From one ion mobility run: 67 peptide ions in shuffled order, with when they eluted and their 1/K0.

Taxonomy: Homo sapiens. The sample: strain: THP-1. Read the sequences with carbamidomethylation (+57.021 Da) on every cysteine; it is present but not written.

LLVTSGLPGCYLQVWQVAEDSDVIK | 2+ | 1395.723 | 91.4 min | 1.379
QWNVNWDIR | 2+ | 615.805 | 66.6 min | 0.926
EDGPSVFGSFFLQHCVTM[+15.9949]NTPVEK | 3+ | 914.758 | 81.0 min | 0.987
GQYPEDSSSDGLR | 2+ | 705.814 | 18.8 min | 0.973
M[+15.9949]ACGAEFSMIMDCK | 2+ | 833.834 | 63.4 min | 1.042
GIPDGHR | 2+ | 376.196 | 3.1 min | 0.734
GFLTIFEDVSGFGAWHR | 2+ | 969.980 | 91.6 min | 1.190
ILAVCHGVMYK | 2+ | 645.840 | 32.4 min | 0.957
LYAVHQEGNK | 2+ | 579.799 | 7.5 min | 0.892
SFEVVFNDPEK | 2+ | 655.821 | 58.6 min | 0.965
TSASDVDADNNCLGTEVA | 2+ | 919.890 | 45.5 min | 1.090
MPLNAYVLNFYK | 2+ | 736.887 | 81.4 min | 1.037
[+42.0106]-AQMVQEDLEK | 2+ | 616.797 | 33.9 min | 0.946
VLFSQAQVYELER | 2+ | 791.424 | 69.2 min | 1.046
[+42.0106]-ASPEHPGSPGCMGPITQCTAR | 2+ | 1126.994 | 43.0 min | 1.183
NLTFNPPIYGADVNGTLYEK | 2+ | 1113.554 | 77.7 min | 1.230
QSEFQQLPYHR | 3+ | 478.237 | 32.1 min | 0.759
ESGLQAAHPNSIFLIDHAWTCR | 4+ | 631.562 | 70.8 min | 0.944
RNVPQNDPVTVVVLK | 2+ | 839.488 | 44.4 min | 1.055
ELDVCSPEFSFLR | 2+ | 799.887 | 81.1 min | 1.034
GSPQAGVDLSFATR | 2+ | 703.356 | 53.5 min | 0.942
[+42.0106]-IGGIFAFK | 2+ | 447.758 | 23.8 min | 0.808
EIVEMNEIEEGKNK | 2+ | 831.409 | 35.0 min | 1.095
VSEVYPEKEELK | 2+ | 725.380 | 21.8 min | 1.022
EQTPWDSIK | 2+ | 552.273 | 44.6 min | 0.879
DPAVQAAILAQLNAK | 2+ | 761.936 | 76.4 min | 1.105
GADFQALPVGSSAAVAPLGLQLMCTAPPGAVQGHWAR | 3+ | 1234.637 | 87.1 min | 1.119
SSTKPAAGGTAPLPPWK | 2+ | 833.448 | 37.8 min | 1.078
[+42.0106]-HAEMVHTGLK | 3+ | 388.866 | 15.6 min | 0.715
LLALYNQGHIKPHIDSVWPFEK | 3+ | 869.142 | 73.2 min | 1.020
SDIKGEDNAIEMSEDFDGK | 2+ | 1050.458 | 51.3 min | 1.156
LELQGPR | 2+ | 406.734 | 20.3 min | 0.786
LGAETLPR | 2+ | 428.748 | 35.8 min | 0.785
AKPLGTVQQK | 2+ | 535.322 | 6.3 min | 0.867
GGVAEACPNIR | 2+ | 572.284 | 19.7 min | 0.854
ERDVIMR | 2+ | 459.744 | 8.8 min | 0.799
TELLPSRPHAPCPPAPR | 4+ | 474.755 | 34.4 min | 0.859
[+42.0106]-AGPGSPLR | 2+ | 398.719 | 8.7 min | 0.774
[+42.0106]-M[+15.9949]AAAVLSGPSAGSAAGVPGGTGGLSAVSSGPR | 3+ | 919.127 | 69.7 min | 1.018
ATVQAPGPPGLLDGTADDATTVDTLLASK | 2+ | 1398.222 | 85.2 min | 1.370
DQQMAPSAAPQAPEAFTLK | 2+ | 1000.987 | 64.7 min | 1.148
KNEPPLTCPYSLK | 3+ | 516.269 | 35.2 min | 0.810
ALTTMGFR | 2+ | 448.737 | 37.6 min | 0.784
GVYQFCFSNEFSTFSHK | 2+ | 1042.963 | 75.1 min | 1.219
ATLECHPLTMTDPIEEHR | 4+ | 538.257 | 46.4 min | 0.850
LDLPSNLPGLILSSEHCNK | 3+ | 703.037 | 82.1 min | 0.959
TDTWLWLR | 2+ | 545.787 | 76.3 min | 0.852
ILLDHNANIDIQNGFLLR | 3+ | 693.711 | 87.3 min | 0.891
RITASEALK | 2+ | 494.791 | 9.6 min | 0.841
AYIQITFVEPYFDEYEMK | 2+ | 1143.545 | 88.6 min | 1.262
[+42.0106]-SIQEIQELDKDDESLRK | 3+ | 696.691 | 52.6 min | 0.918
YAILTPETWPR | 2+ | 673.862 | 69.5 min | 0.962
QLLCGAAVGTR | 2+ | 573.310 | 29.7 min | 0.911
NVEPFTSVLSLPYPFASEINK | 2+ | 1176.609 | 91.4 min | 1.300
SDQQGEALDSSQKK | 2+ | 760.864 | 6.2 min | 1.006
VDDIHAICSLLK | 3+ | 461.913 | 67.4 min | 0.766
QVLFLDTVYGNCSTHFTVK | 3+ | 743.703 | 94.8 min | 0.974
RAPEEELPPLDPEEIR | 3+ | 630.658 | 60.3 min | 0.813
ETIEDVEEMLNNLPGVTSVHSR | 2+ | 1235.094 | 87.8 min | 1.326
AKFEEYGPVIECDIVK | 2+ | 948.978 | 61.9 min | 1.118
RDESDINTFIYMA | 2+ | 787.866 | 75.4 min | 1.016
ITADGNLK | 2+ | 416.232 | 16.5 min | 0.775
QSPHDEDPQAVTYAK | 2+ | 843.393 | 14.3 min | 1.054
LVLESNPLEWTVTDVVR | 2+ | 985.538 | 88.3 min | 1.169
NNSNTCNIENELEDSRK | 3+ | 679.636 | 33.6 min | 0.883
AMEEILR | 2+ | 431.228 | 30.5 min | 0.796
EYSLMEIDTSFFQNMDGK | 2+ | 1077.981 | 89.2 min | 1.194